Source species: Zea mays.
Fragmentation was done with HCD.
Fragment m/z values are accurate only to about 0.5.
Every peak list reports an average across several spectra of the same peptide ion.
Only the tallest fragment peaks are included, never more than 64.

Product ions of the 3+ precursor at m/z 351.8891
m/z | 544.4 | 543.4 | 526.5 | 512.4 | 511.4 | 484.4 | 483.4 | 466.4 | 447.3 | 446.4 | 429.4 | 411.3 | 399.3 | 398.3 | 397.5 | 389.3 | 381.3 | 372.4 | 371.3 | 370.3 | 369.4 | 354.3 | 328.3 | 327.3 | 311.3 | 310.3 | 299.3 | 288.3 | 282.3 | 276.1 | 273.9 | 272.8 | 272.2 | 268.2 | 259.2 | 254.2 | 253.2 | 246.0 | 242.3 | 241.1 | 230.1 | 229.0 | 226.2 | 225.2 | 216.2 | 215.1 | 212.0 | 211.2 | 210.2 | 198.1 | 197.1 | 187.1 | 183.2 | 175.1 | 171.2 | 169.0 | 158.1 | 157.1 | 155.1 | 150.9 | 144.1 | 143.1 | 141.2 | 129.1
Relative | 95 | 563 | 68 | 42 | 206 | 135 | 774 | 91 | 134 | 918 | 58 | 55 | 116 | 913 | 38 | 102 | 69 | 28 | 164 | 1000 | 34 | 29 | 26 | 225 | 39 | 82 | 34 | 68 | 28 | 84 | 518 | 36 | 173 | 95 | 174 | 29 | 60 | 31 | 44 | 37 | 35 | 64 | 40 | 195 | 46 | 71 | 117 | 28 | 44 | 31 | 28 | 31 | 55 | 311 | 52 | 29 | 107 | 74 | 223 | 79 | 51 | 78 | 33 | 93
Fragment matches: a1+ (129.1), y1-NH3+ (158.1), y1+ (175.1), a2+ (242.3), y2-NH3+ (259.2), y5++ (272.2), y2+ (276.1), a3+ (299.3), b3-NH3+ (310.3), b3+ (327.3), a4+ (370.3), y3+ (389.3), b4+ (398.3), b4+ M+1 (399.3), y4+ (446.4), y4+ M+1 (447.3), b5+ (511.4), b5+ M+1 (512.4), y5+ (543.4), y5+ M+1 (544.4)
Best hit: RLGALPGLTR
Confidence in the match: high
Molecular formula: C46H84N16O12; Monoisotopic mass: 1052.6455 Da; Explained intensity: 58%; Source protein: Small ribosomal subunit protein uS4c (rps4, P02355); Position in protein: 14-23; Taxon: Zea mays